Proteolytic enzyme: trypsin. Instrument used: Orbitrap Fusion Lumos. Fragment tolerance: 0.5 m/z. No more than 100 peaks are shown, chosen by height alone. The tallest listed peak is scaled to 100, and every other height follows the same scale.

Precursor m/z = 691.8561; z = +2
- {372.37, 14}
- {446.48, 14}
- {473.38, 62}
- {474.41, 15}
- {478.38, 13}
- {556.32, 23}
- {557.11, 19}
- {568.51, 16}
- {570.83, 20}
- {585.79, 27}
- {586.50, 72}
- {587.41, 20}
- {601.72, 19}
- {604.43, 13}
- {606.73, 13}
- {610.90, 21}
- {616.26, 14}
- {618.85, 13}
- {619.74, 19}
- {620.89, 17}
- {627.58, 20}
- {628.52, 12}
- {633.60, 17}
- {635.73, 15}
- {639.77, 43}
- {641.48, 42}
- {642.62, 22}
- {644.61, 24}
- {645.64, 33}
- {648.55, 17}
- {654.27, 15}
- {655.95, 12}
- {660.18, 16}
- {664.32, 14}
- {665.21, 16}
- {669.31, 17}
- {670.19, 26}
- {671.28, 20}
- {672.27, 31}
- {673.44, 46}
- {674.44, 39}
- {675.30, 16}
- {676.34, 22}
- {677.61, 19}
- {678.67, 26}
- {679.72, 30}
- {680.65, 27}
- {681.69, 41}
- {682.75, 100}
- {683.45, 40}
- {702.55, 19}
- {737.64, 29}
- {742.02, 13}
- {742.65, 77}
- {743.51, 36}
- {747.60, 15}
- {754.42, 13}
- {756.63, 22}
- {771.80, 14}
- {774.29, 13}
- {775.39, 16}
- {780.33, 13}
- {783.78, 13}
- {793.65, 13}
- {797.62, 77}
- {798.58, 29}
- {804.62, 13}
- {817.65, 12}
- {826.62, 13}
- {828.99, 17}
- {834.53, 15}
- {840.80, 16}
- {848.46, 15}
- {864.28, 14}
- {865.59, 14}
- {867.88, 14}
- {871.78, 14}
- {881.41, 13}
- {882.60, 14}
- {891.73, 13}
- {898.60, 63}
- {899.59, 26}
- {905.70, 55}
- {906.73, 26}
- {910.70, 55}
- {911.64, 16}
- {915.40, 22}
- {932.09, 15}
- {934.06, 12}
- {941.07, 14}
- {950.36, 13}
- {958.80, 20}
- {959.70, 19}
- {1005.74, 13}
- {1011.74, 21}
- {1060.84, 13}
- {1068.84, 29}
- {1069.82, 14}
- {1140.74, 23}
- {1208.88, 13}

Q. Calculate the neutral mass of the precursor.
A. 1381.698 Da, obtained as 2 × (m/z − 1.00728).

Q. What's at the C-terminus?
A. Residue: arginine (R).

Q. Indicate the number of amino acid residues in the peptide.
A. Peptide length = 13 residues.

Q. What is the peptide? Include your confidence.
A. AAGDYYGVLGIQR
Confidence: secure, 99%

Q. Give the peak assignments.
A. 473.38 [y4] | 474.41 [y4 13C] | 478.38 [b5] | 568.51 [y5-H2O] | 586.50 [y5] | 587.41 [y5 13C] | 641.48 [b6] | 642.62 [b6 13C] | 682.75 [precursor-H2O(2+)] | 742.65 [y7] | 743.51 [y7 13C] | 797.62 [b8] | 798.58 [b8 13C] | 905.70 [y8] | 906.73 [y8 13C] | 910.70 [b9] | 911.64 [b9 13C] | 1068.84 [y9] | 1069.82 [y9 13C] | 1208.88 [b12]

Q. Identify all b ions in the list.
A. b5, b6, b8, b9 and b12.

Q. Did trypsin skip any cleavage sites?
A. It has none.

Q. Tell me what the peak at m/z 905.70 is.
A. What appears at m/z 905.70 is y8, namely the last 8 residues (YGVLGIQR), charge 1+.

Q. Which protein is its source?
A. Uncharacterized protein (SELMODRAFT_167519, D8R2X3), residues 53 to 65.